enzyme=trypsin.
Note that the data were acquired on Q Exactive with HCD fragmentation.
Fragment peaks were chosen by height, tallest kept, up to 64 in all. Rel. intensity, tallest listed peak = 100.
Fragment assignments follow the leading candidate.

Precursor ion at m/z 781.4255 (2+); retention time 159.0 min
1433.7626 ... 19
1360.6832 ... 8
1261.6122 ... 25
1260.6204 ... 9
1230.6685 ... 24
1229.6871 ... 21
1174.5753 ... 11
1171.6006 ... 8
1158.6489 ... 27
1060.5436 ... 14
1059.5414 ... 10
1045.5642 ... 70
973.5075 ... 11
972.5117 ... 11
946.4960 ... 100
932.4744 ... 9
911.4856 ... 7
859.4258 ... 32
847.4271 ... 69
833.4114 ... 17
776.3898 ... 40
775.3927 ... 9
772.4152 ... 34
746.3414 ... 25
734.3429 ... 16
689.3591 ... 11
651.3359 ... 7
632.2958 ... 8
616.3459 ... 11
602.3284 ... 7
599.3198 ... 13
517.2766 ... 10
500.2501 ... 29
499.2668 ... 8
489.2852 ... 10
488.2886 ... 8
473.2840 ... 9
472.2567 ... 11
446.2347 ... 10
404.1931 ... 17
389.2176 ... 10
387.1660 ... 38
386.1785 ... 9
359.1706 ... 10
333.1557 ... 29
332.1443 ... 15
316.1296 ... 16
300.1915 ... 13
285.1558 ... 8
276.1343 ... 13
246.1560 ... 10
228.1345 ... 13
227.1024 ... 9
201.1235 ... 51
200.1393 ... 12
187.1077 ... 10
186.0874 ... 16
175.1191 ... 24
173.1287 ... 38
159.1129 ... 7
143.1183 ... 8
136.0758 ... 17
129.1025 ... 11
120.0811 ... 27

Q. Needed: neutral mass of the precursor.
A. 1560.836 Da, from (m/z − 1.00728) × 2.

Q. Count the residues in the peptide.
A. Its length is 15 residues.

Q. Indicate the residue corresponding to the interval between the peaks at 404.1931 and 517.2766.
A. With a residue mass of 113.0841, leucine or isoleucine (L/I) matches the gap of 113.0835.

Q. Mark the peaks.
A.
175.1191	y1 +R
473.2840	y4 +QGL
602.3284	y5 +E
689.3591	y6 +S
776.3898	y7 +S
847.4271	y8 +A
946.4960	y9 +V
1045.5642	y10 +V
1158.6489	y11 +L
1229.6871	y12 +A
186.0874	b2 +QG
333.1557	b3 +F
404.1931	b4 +A
517.2766	b5 +L
616.3459	b6 +V
316.1296	b3-NH3
386.1785	b4-H2O
387.1660	b4-NH3
499.2668	b5-H2O
500.2501	b5-NH3
599.3198	b6-NH3
489.2852	a5
772.4152	precursor-H2O^2+
276.1343	int(GFA)
389.2176	int(GFAL)
120.0811	Imm-F

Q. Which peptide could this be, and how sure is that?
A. QGFALVVASSEQGLR (fairly high, 90%)
Looks chimeric with: SIVSNSIINADAEAR (2+), giving b2 201.1235, y2 246.1560, b3 300.1915, y4 446.2347, y6 632.2958, y7 746.3414, y8 859.4258, y9 972.5117, y10 1059.5414, y12 1260.6204